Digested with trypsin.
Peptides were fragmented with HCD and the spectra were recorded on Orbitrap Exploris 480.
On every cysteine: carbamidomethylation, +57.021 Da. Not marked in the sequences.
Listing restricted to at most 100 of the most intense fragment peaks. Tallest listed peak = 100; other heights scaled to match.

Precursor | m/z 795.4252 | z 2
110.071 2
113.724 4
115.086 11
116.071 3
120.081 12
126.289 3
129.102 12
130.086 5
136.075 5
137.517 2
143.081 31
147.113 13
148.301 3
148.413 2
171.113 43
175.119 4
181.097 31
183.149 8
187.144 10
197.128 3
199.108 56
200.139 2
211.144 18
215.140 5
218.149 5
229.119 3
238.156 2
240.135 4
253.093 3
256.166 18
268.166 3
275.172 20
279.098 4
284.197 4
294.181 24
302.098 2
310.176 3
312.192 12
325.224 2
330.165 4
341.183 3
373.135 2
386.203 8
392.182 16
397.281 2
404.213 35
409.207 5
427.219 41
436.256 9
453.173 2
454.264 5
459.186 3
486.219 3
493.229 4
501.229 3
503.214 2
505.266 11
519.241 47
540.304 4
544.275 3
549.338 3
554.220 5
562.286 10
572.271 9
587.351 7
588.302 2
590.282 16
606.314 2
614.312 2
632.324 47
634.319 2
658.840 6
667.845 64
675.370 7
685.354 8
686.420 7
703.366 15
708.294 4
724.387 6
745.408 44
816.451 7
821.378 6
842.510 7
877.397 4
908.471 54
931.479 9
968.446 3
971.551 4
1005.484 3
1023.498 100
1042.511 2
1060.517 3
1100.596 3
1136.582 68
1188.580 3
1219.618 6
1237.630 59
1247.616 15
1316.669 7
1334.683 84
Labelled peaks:
y_1 147.113
y_2 218.149
y_3 275.172
y_4 404.213
y_5 519.241
y_6 632.324
y_7 745.408
y_8 908.471
y_9 1023.498
y_10 1136.582
y_11 1237.630
y_12 1334.683
y_12²⁺ 667.845
y_13²⁺ 724.387
b_2 143.081
b_3 256.166
b_5 454.264
y_1-H2O 129.102
y_1-NH3 130.086
y_2-H2O 200.139
y_4-H2O 386.203
y_5-H2O 501.229
y_6-H2O 614.312
y_9-H2O 1005.484
y_11-H2O 1219.618
y_12-H2O 1316.669
y_12-H2O²⁺ 658.840
b_3-H2O 238.156
b_5-H2O 436.256
b_6-H2O 549.338
a_2 115.086
int(PT-CO) 171.113
int(PT-H2O) 181.097
int(LP-CO) 183.149
int(TI-CO) 187.144
int(TI-H2O) 197.128
int(PT) 199.108
int(LP) 211.144
int(TI) 215.140
int(ID) 229.119
int(DY) 279.098
int(LPT-H2O) 294.181
int(DEG) 302.098
int(LPT) 312.192
int(TID) 330.165
int(DEGA) 373.135
int(IDY) 392.182
int(PTID) 427.219
int(TIDY) 493.229
int(IDYL) 505.266
int(PTIDY) 590.282
int(PTIDYL) 703.366
imm. Y 136.075
Best hit: AALPTIDYLIDEGAK (firm, 99%)
Modifications: none
Formula: C72H116N16O24
Precursor error: +0.6 ppm
Matched intensity: 84%
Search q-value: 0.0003